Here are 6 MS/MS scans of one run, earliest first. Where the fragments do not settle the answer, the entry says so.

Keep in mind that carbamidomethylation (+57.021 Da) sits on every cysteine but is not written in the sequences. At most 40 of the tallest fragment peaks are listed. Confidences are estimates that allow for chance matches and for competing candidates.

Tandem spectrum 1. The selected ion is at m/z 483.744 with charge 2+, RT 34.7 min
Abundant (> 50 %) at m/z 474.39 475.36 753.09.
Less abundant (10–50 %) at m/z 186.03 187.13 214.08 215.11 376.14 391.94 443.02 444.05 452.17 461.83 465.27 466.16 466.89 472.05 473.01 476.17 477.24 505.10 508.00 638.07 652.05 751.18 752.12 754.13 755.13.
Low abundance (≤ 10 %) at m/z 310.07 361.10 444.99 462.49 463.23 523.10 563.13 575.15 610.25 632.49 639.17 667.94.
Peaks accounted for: 391.94: y3 +CGR | 505.10: y4 +I | 652.05: y5 +F | 753.09: y6 +T | 575.15: b5 | 444.05: b4-H2O | 186.03: a2 | 214.08: b2 or y2-H2O | 474.39: prec-H2O++ | 754.13: y6 isotope
Rank 1: NVTFICGR
Certainty: 95%
Molecular formula: C41H67N13O12S | Monoisotopic mass: 965.4753 Da | Order not shown by the fragments: N1-V2, C6-R8

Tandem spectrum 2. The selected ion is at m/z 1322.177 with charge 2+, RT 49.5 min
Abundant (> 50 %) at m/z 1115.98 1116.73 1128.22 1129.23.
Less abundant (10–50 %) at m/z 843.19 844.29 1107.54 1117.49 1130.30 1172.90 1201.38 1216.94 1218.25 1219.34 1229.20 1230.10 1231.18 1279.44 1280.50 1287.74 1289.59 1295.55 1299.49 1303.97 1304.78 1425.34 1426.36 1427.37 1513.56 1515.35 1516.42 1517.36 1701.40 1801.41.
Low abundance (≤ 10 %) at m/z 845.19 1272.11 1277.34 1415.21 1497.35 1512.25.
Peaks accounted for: 843.19: y8 | 1128.22: y11 +PST | 1229.20: y12 +T | 1425.34: y14 +PV | 1801.41: y18 | 1115.98: y23++ | 1218.25: b13 | 1515.35: b16 +PVT | 1497.35: b16-H2O | 844.29: y8 isotope | 1129.23: y11 isotope | 1219.34: b13 isotope | 1516.42: b16 isotope
Rank 1: SVLIPSTGSTSTSPVTPSTPTTPNSAR
Certainty: 60%

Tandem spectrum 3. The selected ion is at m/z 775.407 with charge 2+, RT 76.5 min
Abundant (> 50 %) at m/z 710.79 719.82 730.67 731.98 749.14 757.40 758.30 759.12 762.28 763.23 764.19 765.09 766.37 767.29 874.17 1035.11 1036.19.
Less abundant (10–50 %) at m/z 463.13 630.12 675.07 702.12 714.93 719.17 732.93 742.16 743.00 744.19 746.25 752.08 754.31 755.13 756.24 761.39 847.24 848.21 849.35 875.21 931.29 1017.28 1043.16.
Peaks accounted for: 463.13: y5 | 746.25: y8 +ALV | 766.37: prec-H2O++
Rank 1: WSLQGMTALVTGGTK
Certainty: 90%
Molecular formula: C68H112N18O21S | Monoisotopic mass: 1548.7970 Da | Order not shown by the fragments: W1-T7, A8-V10, T11-K15

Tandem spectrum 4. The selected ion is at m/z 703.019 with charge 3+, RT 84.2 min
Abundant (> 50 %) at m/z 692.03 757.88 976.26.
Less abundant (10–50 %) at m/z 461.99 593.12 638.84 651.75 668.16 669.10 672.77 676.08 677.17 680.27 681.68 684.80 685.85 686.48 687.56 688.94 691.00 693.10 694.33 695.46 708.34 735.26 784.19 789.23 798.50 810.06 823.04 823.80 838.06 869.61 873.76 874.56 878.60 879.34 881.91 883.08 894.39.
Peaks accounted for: 461.99: y4 | 593.12: y5 +M | 692.03: y6 +V | 810.06: y14++ | 976.26: y17++ +SED | 651.75: b12++ | 708.34: b13++ +L | 757.88: b14++ +V | 823.80: b15++ +M | 873.76: b16++ +T | 693.10: y6 isotope
Rank 1: GVSEDDVDKVEELVMTTLK
Certainty: 90%
Molecular formula: C89H151N21O35S | Monoisotopic mass: 2106.0402 Da | Order not shown by the fragments: G1-V2, S3-D5, D6-E12, T17-K19

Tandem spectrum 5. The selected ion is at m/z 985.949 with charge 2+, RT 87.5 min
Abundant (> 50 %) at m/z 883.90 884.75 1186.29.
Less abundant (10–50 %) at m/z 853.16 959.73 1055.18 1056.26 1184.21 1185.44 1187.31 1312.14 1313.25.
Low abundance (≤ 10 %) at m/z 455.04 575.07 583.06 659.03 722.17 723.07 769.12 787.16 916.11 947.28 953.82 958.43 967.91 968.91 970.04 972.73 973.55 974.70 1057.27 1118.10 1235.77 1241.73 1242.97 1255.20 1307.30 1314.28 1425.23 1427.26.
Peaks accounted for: 575.07: y5 | 722.17: y6 +F | 853.16: y7 +M | 1055.18: y9 +AM | 1184.21: y10 +E | 1255.20: y11 +A | 1312.14: y12 +G | 1425.23: y13 +L | 883.90: y16++ +PDE | 659.03: b6 | 787.16: b8 +GA | 916.11: b9 +E | 1118.10: b11 +AM | 769.12: b8-H2O | 723.07: y6 isotope | 1056.26: y9 isotope | 1313.25: y12 isotope
Rank 1: GFPDELGAEAMMFEALDK
Certainty: 99%
Molecular formula: C87H131N19O29S2 | Monoisotopic mass: 1969.8802 Da | Order not shown by the fragments: G1-F2, P3-E5, A10-M11, E14-K18

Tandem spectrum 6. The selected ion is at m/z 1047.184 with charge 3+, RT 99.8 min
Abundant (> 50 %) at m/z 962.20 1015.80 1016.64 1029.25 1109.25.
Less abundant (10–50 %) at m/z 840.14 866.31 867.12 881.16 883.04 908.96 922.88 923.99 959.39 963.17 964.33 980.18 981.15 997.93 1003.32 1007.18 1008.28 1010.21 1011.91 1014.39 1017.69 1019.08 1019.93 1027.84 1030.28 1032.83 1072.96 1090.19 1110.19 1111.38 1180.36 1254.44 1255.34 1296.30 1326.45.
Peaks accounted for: 962.20: y8 | 1109.25: y9 +F | 1180.36: y10 +A | 866.31: b14++ | 922.88: b15++ +L | 980.18: b16++ +D | 1015.80: b17++ +A | 963.17: y8 isotope | 1110.19: y9 isotope
Rank 1: GCNQQQFQIEQWLALDAFPYELIATR
Certainty: 60%

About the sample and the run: The protein sample was treated with trypsin for digestion. Acquired with CID fragmentation. Fragment m/z values are accurate only to about 0.5.